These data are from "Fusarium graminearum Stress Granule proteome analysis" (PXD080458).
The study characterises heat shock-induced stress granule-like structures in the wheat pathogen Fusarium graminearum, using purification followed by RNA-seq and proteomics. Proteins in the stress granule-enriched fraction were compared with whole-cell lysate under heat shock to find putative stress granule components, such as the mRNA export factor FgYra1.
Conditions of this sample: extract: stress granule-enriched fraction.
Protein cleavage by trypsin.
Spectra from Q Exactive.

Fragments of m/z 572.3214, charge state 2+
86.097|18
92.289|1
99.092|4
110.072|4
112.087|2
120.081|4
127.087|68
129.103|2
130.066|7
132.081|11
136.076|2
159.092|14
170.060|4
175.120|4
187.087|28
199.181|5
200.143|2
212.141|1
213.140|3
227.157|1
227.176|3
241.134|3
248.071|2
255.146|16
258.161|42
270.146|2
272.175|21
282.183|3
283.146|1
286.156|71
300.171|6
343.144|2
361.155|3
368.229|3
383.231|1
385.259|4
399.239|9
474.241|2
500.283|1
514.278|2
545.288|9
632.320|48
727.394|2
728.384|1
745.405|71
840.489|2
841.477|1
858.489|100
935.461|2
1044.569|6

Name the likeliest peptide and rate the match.
VWLLSC(+57.02)LPR (very strong)

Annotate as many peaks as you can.
175.120 is y1 +R | 272.175 is y2 +P | 385.259 is y3 +L | 545.288 is y4 +C(+57.02) | 632.320 is y5 +S | 745.405 is y6 +L | 858.489 is y7 +L | 1044.569 is y8 +W | 286.156 is b2 +VW | 399.239 is b3 +L | 255.146 is y2-NH3 | 368.229 is y3-NH3 | 727.394 is y6-H2O | 728.384 is y6-NH3 | 514.278 is y8-NH3^2+ | 258.161 is a2 | 199.181 is int LL-CO | 227.176 is int LL | 248.071 is int SC(+57.02) | 300.171 is int WL | 343.144 is int LSC(+57.02)-H2O | 361.155 is int LSC(+57.02) | 474.241 is int LLSC(+57.02) | 86.097 is imm L/I | 112.087 is imm R-NH3 | 159.092 is imm W

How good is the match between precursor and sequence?
The calculated m/z is 572.3208, so the error is +1.1 ppm.

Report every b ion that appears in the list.
b2 and b3.

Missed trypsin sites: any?
Count: 0.